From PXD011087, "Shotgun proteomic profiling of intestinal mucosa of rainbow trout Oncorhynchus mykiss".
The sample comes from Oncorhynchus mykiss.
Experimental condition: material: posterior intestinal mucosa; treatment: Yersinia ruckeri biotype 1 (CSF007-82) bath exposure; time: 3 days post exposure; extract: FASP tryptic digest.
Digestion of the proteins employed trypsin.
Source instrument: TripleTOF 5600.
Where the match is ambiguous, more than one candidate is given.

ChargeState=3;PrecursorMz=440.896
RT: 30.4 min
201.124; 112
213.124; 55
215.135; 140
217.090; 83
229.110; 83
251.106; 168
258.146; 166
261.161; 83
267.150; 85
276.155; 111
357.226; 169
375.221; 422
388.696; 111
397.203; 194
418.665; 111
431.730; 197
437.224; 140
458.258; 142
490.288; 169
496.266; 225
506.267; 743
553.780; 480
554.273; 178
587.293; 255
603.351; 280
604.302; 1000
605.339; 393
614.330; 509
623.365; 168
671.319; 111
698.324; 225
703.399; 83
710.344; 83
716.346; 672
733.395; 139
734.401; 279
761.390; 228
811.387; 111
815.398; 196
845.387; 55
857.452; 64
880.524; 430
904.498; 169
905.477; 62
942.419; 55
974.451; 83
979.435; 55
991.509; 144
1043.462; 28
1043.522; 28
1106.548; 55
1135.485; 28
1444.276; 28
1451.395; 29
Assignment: ITDSSGHILYSK
Probability: 99%
Could also be: none found
Monoisotopic mass: 1319.6721 Da
Bond coverage: 7 of 11
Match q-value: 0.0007
Neutral mass: 1319.666 Da
Order not shown by the fragments: S5-H7, Y10-K12
Ions assigned: 397.203 is y(3) | 623.365 is y(5) | 904.498 is y(8) | 991.509 is y(9) | 496.266 is y(9)++ | 1106.548 is y(10) | 553.780 is y(10)++ | 604.302 is y(11)++ | 698.324 is b(7) | 811.387 is b(8)